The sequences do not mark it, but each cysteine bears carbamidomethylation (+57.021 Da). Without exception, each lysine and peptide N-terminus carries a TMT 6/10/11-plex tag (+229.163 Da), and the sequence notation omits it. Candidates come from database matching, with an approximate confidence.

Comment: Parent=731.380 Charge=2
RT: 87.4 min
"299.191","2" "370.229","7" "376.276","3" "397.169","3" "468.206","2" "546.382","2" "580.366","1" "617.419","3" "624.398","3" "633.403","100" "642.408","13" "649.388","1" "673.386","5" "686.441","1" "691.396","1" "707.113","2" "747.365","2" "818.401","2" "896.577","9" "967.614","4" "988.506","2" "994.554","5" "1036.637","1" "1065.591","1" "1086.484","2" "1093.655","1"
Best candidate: S[+79.9663]APIS[+79.9663]AGIK (0.99)
PTMs: phosphorylation on S1 and phosphorylation on S5
Chemical formula: C53[13C]8H108N12[15N]2O22P2
Theoretical neutral mass: 1460.7447 Da
Matched intensity: 28%
Taxon: Plasmodium falciparum
Measured neutral mass: 1460.745 Da
Stretches of unproven order: P3-S5, G7-I8
Marked peaks: b2-H3PO4 = 370.23 | y1 = 376.28 | b1 = 397.17 | b2 = 468.21 | y3 = 546.38 | b4-H3PO4 = 580.37 | y4 = 617.42 | y5-H3PO4 = 686.44 | b5-H3PO4 = 747.37 | b6-H3PO4 = 818.40 | y7-H3PO4 = 896.58 | y8-H3PO4 = 967.61 | b8-H3PO4 = 988.51 | y7 = 994.55 | y8 = 1065.59 | b8 = 1086.48

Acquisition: The biological source of the sample is Plasmodium falciparum 3D7. Experimental condition: strain: 3D7 DiCre PP7-HA:loxP; material: schizonts (saponin-lysed parasite pellet); medium: RPMI 1640 with Albumax II in human erythrocytes; extract: SMOAC phosphopeptide enrichment, basic reversed-phase fractionation; tmt channels: vehicle (DMSO) vs rapamycin-induced PP7 disruption, 5 each; fraction: fraction 4. enzyme=trypsin. Instrument and fragmentation method: Orbitrap Eclipse, CID.